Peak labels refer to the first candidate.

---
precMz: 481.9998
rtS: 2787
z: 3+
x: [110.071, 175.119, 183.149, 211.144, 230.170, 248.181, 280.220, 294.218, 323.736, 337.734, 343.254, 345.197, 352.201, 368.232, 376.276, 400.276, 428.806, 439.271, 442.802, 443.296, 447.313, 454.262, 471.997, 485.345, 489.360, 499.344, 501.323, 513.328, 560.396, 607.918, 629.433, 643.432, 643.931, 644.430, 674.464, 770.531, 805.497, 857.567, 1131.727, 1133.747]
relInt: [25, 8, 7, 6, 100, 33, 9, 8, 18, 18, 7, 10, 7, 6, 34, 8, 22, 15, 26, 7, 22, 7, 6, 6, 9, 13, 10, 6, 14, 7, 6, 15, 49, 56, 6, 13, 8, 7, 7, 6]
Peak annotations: 376.276 -> y1 | 447.313 -> y2 | 560.396 -> y3 | 770.531 -> y5 | 857.567 -> y6 | 294.218 -> b1²⁺ | 674.464 -> b2 | 337.734 -> b2²⁺ | 442.802 -> b4²⁺ | 499.344 -> b5²⁺ | 230.170 -> intact tag
Best hit: [+229.1629]-K[+229.1629]SPLLAK[+229.1629] (0.99)
PTMs: a TMT 6/10/11-plex tag on the N-terminus, a TMT 6/10/11-plex tag on K1 and a TMT 6/10/11-plex tag on K7
Monoisotopic mass: 1442.9793 Da
Precursor error: -1.2 ppm
Cleavages seen: 5 of 6
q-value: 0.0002
Protein: RNA cytosine C(5)-methyltransferase NSUN2 (Nsun2, Q1HFZ0)
Residues the ladder does not order: P3-L4

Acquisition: Organisms in this study: Homo sapiens and Mus musculus. Conditions of this sample: method: TMT isobaric labelling, high pH reversed-phase fractionation, nanoLC-MS/MS DDA; fraction: fraction 7. Protein digestion was performed with trypsin. Fragmentation mode: HCD.